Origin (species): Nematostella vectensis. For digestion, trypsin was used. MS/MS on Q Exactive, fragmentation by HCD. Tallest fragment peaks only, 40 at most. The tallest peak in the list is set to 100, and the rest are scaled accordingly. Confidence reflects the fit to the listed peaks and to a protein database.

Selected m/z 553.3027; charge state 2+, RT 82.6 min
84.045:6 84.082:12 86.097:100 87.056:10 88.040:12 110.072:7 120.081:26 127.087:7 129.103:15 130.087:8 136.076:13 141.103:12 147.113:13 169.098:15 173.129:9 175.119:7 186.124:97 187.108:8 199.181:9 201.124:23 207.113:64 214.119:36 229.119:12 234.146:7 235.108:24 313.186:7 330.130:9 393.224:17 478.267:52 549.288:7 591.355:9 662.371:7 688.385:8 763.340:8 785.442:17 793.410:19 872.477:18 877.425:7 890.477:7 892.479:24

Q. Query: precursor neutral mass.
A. 1104.591 Da, from (m/z − 1.00728) × 2.

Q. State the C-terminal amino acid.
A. Lysine, symbol K.

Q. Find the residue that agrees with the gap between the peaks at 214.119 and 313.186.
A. The gap comes to 99.067. The residue that fits is valine (V), residue mass 99.068.

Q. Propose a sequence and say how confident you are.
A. NVVSDIPFSK
How sure: 99%
Close rivals: n/a

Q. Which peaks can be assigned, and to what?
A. y1 +K = 147.113, y2 +S = 234.146, y4 +PF = 478.267, y5 +I = 591.355, y7 +SD = 793.410, y8 +V = 892.479, b2 +NV = 214.119, b3 +V = 313.186, y1-H2O = 129.103, y1-NH3 = 130.087, a1 = 87.056, a2 = 186.124, int VS-H2O = 169.098, int VS = 187.108, int DI-CO = 201.124, int FS-CO = 207.113, int DI = 229.119, int FS = 235.108, imm. K-NH3 = 84.082, imm. L/I = 86.097, imm. D = 88.040, imm. F = 120.081